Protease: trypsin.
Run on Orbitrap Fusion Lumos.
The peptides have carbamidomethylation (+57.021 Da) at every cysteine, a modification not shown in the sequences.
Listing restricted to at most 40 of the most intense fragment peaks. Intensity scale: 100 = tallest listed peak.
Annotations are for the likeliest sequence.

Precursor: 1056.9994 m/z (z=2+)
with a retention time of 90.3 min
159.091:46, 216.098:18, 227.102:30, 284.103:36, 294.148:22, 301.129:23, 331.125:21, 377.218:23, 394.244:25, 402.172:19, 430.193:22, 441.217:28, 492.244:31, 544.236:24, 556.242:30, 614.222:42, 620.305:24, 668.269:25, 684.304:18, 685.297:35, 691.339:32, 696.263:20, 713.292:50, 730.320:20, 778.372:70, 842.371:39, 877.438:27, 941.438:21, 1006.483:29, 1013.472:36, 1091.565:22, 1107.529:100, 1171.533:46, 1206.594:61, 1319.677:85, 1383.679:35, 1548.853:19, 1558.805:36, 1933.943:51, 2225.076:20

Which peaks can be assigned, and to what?
y2+ +M(ox)K (294.148); y3+ +F (441.217); y4+ +D (556.242); y5+ +Q (684.304); y7+ +SA (842.371); y8+ +V (941.438); y10+ +TE (1171.533); y12+ +LV (1383.679); b2+ +WN (301.129); b3+ +T (402.172); b6+ +DNV (730.320); y3-CH4SO+ (377.218); y4-CH4SO+ (492.244); y5-CH4SO+ (620.305); y6-CH4SO+ (691.339); y7-CH4SO+ (778.372); y8-CH4SO+ (877.438); y9-CH4SO+ (1006.483); y10-CH4SO+ (1107.529); y11-CH4SO+ (1206.594); y12-CH4SO+ (1319.677); b2-NH3+ (284.103); b5-NH3+ (614.222); b6-NH3+ (713.292); int NTD (331.125); int TDNV (430.193); Imm-W (159.091)

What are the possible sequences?
WNTDNVLVTEVSAQDFM(ox)K (0.99)

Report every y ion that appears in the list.
y2, y3, y4, y5, y7, y8, y10 and y12.